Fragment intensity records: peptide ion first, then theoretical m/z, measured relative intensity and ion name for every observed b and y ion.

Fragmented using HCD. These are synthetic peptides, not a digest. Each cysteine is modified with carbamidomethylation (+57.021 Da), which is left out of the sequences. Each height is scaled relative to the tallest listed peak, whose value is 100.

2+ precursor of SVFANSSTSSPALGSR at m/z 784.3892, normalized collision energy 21
1393.66 Th, 1 [b15]
1381.67 Th, 7 [y14]
1306.63 Th, 1 [b14]
1249.61 Th, 8 [b13]
1234.60 Th, 20 [y13]
1163.57 Th, 43 [y12]
1136.52 Th, 3 [b12]
1049.52 Th, 45 [y11]
968.43 Th, 9 [b10]
962.49 Th, 50 [y10]
881.40 Th, 5 [b9]
875.46 Th, 46 [y9]
794.37 Th, 5 [b8]
774.41 Th, 52 [y8]
740.87 Th, 1 [y15(2+)]
693.32 Th, 6 [b7]
691.34 Th, 100 [y14(2+)]
687.38 Th, 48 [y7]
617.80 Th, 13 [y13(2+)]
606.29 Th, 22 [b6]
600.35 Th, 77 [y6]
582.29 Th, 7 [y12(2+)]
525.26 Th, 1 [y11(2+)]
519.26 Th, 18 [b5]
503.29 Th, 3 [y5]
432.26 Th, 12 [y4]
405.21 Th, 30 [b4]
334.18 Th, 41 [b3]
319.17 Th, 49 [y3]
262.15 Th, 7 [y2]
187.11 Th, 18 [b2]
175.12 Th, 5 [y1]

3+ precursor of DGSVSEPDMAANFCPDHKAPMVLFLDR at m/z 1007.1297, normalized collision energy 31
1698.85 Th, 7 [y14]
1538.81 Th, 28 [y13]
1331.12 Th, 15 [y23(2+)]
1326.74 Th, 30 [y11]
1287.60 Th, 5 [y22(2+)]
1223.08 Th, 70 [y21(2+)]
1189.68 Th, 18 [y10]
1174.55 Th, 7 [y20(2+)]
1117.04 Th, 14 [y19(2+)]
1061.58 Th, 44 [y9]
1051.52 Th, 20 [y18(2+)]
1016.00 Th, 20 [y17(2+)]
990.54 Th, 68 [y8]
980.48 Th, 16 [y16(2+)]
923.46 Th, 9 [y15(2+)]
849.93 Th, 9 [y14(2+)]
769.91 Th, 15 [y13(2+)]
762.45 Th, 5 [y6]
663.87 Th, 8 [y11(2+)]
663.38 Th, 14 [y5]
575.23 Th, 9 [b6]
550.30 Th, 15 [y4]
446.19 Th, 11 [b5]
403.23 Th, 7 [y3]
359.16 Th, 13 [b4]
290.15 Th, 6 [y2]
260.09 Th, 100 [b3]
175.12 Th, 59 [y1]
173.06 Th, 20 [b2]

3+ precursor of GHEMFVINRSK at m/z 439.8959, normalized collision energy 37
994.55 Th, 1 [y8]
863.51 Th, 8 [y7]
716.44 Th, 19 [y6]
701.31 Th, 6 [b6]
617.37 Th, 89 [y5]
602.24 Th, 33 [b5]
504.29 Th, 84 [y4]
455.17 Th, 44 [b4]
432.26 Th, 1 [y7(2+)]
390.25 Th, 8 [y3]
358.72 Th, 1 [y6(2+)]
324.13 Th, 100 [b3]
309.19 Th, 5 [y5(2+)]
252.65 Th, 1 [y4(2+)]
234.14 Th, 7 [y2]
195.09 Th, 64 [b2]
147.11 Th, 4 [y1]

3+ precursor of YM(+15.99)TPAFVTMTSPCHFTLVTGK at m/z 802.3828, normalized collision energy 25
1246.62 Th, 7 [y11]
1159.59 Th, 18 [y10]
1048.02 Th, 43 [y19(2+)]
997.50 Th, 62 [y18(2+)]
948.97 Th, 6 [y17(2+)]
913.45 Th, 11 [y16(2+)]
839.92 Th, 10 [y15(2+)]
790.38 Th, 15 [y14(2+)]
623.82 Th, 7 [y11(2+)]
580.30 Th, 13 [y10(2+)]
412.15 Th, 60 [b3]
311.11 Th, 100 [b2]
305.18 Th, 17 [y3]
204.13 Th, 18 [y2]
147.11 Th, 16 [y1]

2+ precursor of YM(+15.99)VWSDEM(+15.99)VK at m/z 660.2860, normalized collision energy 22
1173.46 Th, 4 [b9]
1156.50 Th, 1 [y9]
1009.47 Th, 100 [y8]
910.40 Th, 76 [y7]
798.31 Th, 4 [b6]
724.32 Th, 38 [y6]
683.29 Th, 3 [b5]
637.29 Th, 9 [y5]
596.25 Th, 15 [b4]
578.75 Th, 11 [y9(2+)]
522.26 Th, 5 [y4]
410.17 Th, 49 [b3]
393.22 Th, 1 [y3]
311.11 Th, 77 [b2]
246.18 Th, 1 [y2]
147.11 Th, 6 [y1]

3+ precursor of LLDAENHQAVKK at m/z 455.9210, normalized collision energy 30
953.52 Th, 3 [y8]
824.47 Th, 4 [y7]
710.43 Th, 4 [y6]
626.84 Th, 45 [y11(2+)]
573.37 Th, 4 [y5]
570.29 Th, 100 [y10(2+)]
542.28 Th, 3 [b5]
512.78 Th, 28 [y9(2+)]
477.26 Th, 8 [y8(2+)]
445.31 Th, 6 [y4]
412.74 Th, 7 [y7(2+)]
374.28 Th, 4 [y3]
275.21 Th, 12 [y2]
227.18 Th, 14 [b2]
147.11 Th, 40 [y1]

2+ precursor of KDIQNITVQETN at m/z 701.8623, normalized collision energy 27
1270.66 Th, 9 [b11]
1169.62 Th, 45 [b10]
1159.60 Th, 2 [y10]
1046.51 Th, 3 [y9]
1040.57 Th, 53 [b9]
918.45 Th, 2 [y8]
912.51 Th, 91 [b8]
813.45 Th, 36 [b7]
804.41 Th, 2 [y7]
712.40 Th, 81 [b6]
691.33 Th, 19 [y6]
635.84 Th, 21 [b11(2+)]
599.31 Th, 11 [b5]
590.28 Th, 11 [y5]
585.31 Th, 30 [b10(2+)]
520.79 Th, 13 [b9(2+)]
491.21 Th, 44 [y4]
485.27 Th, 14 [b4]
456.76 Th, 4 [b8(2+)]
407.23 Th, 10 [b7(2+)]
363.15 Th, 24 [y3]
357.21 Th, 12 [b3]
356.70 Th, 2 [b6(2+)]
244.13 Th, 6 [b2]
234.11 Th, 100 [y2]
133.06 Th, 66 [y1]

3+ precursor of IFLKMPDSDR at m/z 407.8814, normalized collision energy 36
848.39 Th, 24 [y7]
720.30 Th, 55 [y6]
589.26 Th, 100 [y5]
492.20 Th, 15 [y4]
424.70 Th, 6 [y7(2+)]
377.18 Th, 54 [y3]
295.13 Th, 6 [y5(2+)]
261.16 Th, 5 [b2]
175.12 Th, 87 [y1]

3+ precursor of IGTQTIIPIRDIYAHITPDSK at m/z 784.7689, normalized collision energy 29
1120.11 Th, 49 [y20(2+)]
1091.60 Th, 15 [y19(2+)]
1060.08 Th, 13 [b19(2+)]
1041.07 Th, 31 [y18(2+)]
977.04 Th, 91 [y17(2+)]
926.52 Th, 59 [y16(2+)]
903.52 Th, 8 [b16(2+)]
869.98 Th, 52 [y15(2+)]
868.45 Th, 13 [y8]
813.44 Th, 100 [y14(2+)]
797.42 Th, 9 [y7]
660.36 Th, 9 [y6]
547.27 Th, 32 [y5]
446.22 Th, 46 [y4]
400.22 Th, 10 [b4]
234.14 Th, 52 [y2]
171.11 Th, 12 [b2]
147.11 Th, 11 [y1]

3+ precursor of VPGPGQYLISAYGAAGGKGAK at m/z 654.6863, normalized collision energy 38
1083.58 Th, 18 [b11]
1037.54 Th, 24 [y12]
950.51 Th, 31 [y11]
925.51 Th, 22 [b9]
879.47 Th, 37 [y10]
812.43 Th, 100 [b8]
716.40 Th, 91 [y9]
699.35 Th, 68 [b7]
659.38 Th, 31 [y8]
588.35 Th, 68 [y7]
536.28 Th, 17 [b6]
517.31 Th, 52 [y6]
403.27 Th, 14 [y4]
330.20 Th, 12 [y8(2+)]
275.17 Th, 31 [y3]
197.13 Th, 33 [b2]
147.11 Th, 62 [y1]

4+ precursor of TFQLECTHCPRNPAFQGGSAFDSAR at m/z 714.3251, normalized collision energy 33
1183.01 Th, 5 [y21(2+)]
1177.48 Th, 5 [b9]
1142.52 Th, 10 [y11]
1118.49 Th, 4 [y20(2+)]
1051.47 Th, 7 [b18(2+)]
1038.48 Th, 4 [y19(2+)]
1022.96 Th, 4 [b17(2+)]
1017.45 Th, 3 [b8]
995.45 Th, 19 [y10]
994.45 Th, 11 [b16(2+)]
987.95 Th, 5 [y18(2+)]
930.42 Th, 29 [b15(2+)]
919.42 Th, 12 [y17(2+)]
880.39 Th, 4 [b7]
870.38 Th, 9 [b23(3+)]
869.39 Th, 14 [y23(3+)]
867.40 Th, 100 [y9]
856.89 Th, 62 [b14(2+)]
839.41 Th, 14 [y16(2+)]
826.71 Th, 8 [y22(3+)]
821.37 Th, 13 [b13(2+)]
810.37 Th, 27 [y8]
789.01 Th, 3 [y21(3+)]
779.34 Th, 2 [b6]
772.84 Th, 23 [b12(2+)]
753.35 Th, 30 [y7]
746.00 Th, 2 [y20(3+)]
715.82 Th, 3 [b11(2+)]
682.31 Th, 4 [b17(3+)]
666.32 Th, 42 [y6]
663.30 Th, 1 [b16(3+)]
658.97 Th, 2 [y18(3+)]
655.81 Th, 2 [y13(2+)]
619.31 Th, 3 [b5]
613.28 Th, 3 [y17(3+)]
595.28 Th, 97 [y5]
571.59 Th, 3 [b14(3+)]
515.56 Th, 3 [b12(3+)]
509.23 Th, 2 [b8(2+)]
498.23 Th, 2 [y10(2+)]
490.27 Th, 4 [b4]
448.22 Th, 66 [y4]
377.18 Th, 23 [b3]
377.18 Th, 23 [y7(2+)]
333.66 Th, 3 [y6(2+)]
333.19 Th, 77 [y3]
298.15 Th, 10 [y5(2+)]
249.12 Th, 36 [b2]
246.16 Th, 4 [y2]
175.12 Th, 21 [y1]